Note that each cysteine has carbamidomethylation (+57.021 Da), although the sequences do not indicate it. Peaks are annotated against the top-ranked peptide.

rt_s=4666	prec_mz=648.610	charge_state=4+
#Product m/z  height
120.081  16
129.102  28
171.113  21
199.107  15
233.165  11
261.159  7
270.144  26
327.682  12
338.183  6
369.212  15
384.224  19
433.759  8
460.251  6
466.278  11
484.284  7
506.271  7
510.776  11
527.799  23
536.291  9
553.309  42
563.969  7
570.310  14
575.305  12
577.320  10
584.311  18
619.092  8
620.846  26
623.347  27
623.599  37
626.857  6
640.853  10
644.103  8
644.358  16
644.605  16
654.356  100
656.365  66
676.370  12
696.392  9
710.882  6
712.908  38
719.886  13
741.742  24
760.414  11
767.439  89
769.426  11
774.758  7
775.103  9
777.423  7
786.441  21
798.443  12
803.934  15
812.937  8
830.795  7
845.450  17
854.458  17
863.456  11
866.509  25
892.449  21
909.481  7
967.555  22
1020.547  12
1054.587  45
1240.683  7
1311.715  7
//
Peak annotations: 120.081 is imm(F); 171.113 is a2; 199.107 is b2; 233.165 is FL-CO internal; 261.159 is FL internal; 270.144 is b3; 327.682 is y5++; 338.183 is y2; 369.212 is b4; 384.224 is y6++; 433.759 is y7++; 466.278 is y3; 484.284 is y8++; 506.271 is b5; 510.776 is b10++; 527.799 is y9++; 553.309 is y4; 575.305 is b11-H2O++; 584.311 is b11++; 620.846 is y11++; 623.347 is y23++++; 623.599 is y23++++ isotope; 640.853 is b12++; 644.103 is p-H2O++++; 644.358 is p-NH3++++; 644.605 is p-NH3++++ isotope; 654.356 is y5; 656.365 is y12++; 676.370 is b13++; 710.882 is b14-H2O++; 712.908 is y13++; 719.886 is b14++; 741.742 is y20+++; 760.414 is b15-H2O++; 767.439 is y6; 769.426 is b15++; 774.758 is y21+++; 777.423 is b8; 786.441 is y14++; 798.443 is y22+++; 803.934 is b16-H2O++; 812.937 is b16++; 830.795 is y23+++; 854.458 is b17-H2O++; 863.456 is b17++; 866.509 is y7; 892.449 is b9; 967.555 is y8; 1020.547 is b10; 1054.587 is y9; 1240.683 is y11; 1311.715 is y12
ID: TPAVHASLDKFLASVSTVLTSKYR
Confidence: 0.99
Modified residues: none
Calculated monoisotopic mass: 2590.4119 Da
Backbone bonds with an ion: 20 of 23
Protein match: Hemoglobin subunit alpha (HBA1, P69905)
Protein positions: 119-142
Organism: Homo sapiens
Residues the ladder does not order: A6-L8, Y23-R24

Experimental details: Organism: Homo sapiens. Dissociation method: HCD.